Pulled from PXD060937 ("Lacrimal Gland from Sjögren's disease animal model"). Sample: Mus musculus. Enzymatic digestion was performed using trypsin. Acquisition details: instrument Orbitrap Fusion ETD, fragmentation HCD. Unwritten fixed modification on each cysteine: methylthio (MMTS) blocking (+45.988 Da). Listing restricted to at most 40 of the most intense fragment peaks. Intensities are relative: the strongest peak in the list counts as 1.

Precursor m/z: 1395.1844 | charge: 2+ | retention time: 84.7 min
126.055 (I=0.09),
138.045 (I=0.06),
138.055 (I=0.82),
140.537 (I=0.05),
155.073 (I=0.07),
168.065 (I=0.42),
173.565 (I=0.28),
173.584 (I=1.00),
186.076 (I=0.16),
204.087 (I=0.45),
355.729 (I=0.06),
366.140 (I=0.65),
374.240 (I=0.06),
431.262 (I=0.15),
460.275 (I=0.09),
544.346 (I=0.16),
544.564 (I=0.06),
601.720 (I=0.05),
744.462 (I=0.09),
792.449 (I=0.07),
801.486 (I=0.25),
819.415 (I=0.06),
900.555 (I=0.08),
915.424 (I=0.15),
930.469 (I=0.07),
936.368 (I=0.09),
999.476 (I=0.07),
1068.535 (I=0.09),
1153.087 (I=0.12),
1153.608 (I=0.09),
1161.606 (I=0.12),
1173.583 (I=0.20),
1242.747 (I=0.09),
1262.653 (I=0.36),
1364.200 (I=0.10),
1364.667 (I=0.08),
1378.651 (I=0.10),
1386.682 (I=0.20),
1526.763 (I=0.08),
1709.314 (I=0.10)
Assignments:
801.486,y8
1173.583,y21(2+)
1386.682,prec-17(2+)
544.346,y5
431.262,y4
915.424,b8
1242.747,y12
744.462,y7
900.555,y9
374.240,y3
Possible peptides:
1) ITNDAREDEMEENLTQVGSILGNLK (90%)
Modified residues: none; Elemental formula: C115H193N33O45S; Precursor mass error: -0.2 ppm; Matched intensity: 20%; Bond coverage: 9 of 24; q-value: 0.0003; Source protein: Synaptosomal-associated protein 23 (Snap23, O09044); Organism: Mus musculus; Neutral mass: 2788.354 Da; Residues whose order the peaks leave open: I1-D4, A5-D8, E9-N13, L14-Q16, S19-I20, N23-K25